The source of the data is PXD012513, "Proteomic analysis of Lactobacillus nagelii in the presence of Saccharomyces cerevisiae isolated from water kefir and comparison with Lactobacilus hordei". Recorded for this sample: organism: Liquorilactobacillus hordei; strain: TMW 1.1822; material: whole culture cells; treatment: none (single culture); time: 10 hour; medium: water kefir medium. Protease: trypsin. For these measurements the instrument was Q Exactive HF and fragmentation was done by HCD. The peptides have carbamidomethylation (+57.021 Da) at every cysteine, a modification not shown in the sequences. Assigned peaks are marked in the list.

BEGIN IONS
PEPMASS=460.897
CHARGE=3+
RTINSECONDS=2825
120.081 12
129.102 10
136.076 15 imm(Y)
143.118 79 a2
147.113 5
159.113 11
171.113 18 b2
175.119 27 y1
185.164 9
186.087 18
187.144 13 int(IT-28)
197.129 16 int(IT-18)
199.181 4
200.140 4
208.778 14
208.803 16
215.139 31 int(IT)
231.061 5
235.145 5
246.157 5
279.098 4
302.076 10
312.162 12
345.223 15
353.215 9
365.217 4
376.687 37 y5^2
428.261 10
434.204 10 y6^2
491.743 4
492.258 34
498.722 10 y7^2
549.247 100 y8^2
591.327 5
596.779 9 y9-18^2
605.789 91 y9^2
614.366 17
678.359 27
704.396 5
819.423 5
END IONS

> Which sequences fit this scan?
1) GLITEDERYER: 99%

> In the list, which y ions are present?
y1, y5, y6, y7, y8 and y9.